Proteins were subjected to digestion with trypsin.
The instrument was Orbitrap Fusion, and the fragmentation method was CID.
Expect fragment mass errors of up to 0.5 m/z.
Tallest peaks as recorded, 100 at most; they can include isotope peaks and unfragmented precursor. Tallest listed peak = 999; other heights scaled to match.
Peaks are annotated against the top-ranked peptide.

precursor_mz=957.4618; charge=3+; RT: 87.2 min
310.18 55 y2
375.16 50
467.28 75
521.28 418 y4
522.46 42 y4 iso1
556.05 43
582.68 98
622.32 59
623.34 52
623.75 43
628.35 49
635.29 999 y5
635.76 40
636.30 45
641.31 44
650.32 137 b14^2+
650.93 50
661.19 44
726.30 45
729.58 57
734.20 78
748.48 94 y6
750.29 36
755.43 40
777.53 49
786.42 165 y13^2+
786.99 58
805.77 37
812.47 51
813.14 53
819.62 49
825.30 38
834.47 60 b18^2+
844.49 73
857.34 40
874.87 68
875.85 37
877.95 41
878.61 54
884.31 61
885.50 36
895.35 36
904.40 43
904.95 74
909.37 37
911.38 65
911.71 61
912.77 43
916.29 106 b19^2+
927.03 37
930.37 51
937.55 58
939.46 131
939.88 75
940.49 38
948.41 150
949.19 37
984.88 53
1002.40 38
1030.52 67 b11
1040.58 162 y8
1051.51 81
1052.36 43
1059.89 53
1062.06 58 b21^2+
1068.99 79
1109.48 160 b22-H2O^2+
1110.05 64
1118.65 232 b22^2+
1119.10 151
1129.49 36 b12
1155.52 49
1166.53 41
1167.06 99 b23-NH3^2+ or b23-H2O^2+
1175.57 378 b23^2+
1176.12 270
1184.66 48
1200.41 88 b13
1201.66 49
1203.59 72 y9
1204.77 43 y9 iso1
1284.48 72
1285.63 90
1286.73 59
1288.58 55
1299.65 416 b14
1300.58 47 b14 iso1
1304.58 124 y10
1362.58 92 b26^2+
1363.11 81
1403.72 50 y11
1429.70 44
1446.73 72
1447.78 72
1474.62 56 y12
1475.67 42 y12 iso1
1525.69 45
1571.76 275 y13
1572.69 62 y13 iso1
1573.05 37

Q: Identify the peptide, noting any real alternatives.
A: TTSEGHGGTTTVAVPAVTYEYLNPNYK
Estimated confidence: 0.99

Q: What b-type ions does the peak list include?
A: b11, b12, b13, b14, b18, b19, b21, b22, b23 and b26.